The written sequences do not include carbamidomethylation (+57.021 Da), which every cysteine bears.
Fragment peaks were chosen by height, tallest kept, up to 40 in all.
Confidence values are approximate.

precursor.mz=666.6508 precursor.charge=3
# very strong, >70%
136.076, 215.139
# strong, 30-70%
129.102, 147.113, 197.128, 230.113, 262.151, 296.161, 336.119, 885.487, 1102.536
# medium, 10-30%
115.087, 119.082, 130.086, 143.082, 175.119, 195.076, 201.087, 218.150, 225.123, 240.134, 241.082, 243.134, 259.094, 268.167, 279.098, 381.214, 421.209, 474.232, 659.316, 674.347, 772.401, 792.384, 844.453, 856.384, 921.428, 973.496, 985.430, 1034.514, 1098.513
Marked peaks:
y(1)	147.113
y(2)	218.150
y(3)	381.214
y(7)	856.384
y(8)	985.430
y(9)	1098.513
b(2)	243.134
y(1)-H2O	129.102
y(1)-NH3	130.086
y(7)-CH4SO	792.384
y(8)-CH4SO	921.428
y(9)-CH4SO	1034.514
b(2)-H2O	225.123
b(3)-H2O	296.161
a(2)	215.139
imm. Y	136.076
Sequence: ELAAEEEKLEAQM(+15.99)EYAK
Posterior probability: 90%
Mods: oxidation on M13 | Monoisotopic mass: 1996.9299 Da | Measured neutral mass: 1996.931 Da | Residues the ladder does not order: E1-L2, A3-K8, A11-E14

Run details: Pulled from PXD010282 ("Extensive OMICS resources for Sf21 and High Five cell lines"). Species in the dataset: Spodoptera frugiperda and Trichoplusia ni. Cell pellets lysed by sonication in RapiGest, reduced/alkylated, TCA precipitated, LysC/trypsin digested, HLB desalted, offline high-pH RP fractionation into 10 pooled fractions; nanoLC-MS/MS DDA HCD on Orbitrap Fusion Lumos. Conditions of this sample: strain: Sf21; material: cells; extract: tryptic peptides, high pH reversed-phase prefractionated; method: MaxQuant Andromeda peak list, HCD FTMS. Digested with trypsin. Multiply charged fragments may be listed at their singly charged m/z, since the data were charge-deconvoluted.